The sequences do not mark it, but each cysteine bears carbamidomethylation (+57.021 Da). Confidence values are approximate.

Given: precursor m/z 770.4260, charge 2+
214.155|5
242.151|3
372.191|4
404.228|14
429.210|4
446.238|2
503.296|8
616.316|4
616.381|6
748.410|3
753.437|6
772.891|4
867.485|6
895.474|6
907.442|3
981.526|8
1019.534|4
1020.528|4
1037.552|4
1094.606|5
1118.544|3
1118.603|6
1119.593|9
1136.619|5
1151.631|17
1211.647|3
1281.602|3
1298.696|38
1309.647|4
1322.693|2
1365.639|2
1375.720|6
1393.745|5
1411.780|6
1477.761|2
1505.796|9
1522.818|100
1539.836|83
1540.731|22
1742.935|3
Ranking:
- QIFGLNNHLVWAK, probability 0.99
Modified residues: none; Matched intensity: 61%; Bond coverage: 12 of 12; Species: Mus musculus; Cleavage: one end was not made by the enzyme; Residues whose order the peaks leave open: none
Peak identities: 214.155 = a2; 242.151 = b2; 372.191 = b3-NH3; 404.228 = y3; 429.210 = b4-NH3; 446.238 = b4; 503.296 = y4; 616.381 = y5; 753.437 = y6; 867.485 = y7; 907.442 = b8-NH3; 981.526 = y8; 1019.534 = b9-H2O; 1020.528 = b9-NH3; 1037.552 = b9; 1094.606 = y9; 1118.603 = b10-H2O; 1119.593 = b10-NH3; 1136.619 = b10; 1151.631 = y10; 1298.696 = y11; 1322.693 = b11; 1375.720 = b12-H2O; 1393.745 = b12; 1411.780 = y12; 1539.836 = prec

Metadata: The sample analysed here came from Mus musculus. Recorded for this sample: treatment: proximity-dependent biotinylation of Lima1 interactors; extract: anti-biotin antibody enrichment of biotinylated peptides. The enzyme used for digestion was trypsin. Measurements were performed with timsTOF Pro as the instrument. These are deconvoluted peaks, so an ion of higher charge, the precursor included, can appear at its 1+ m/z.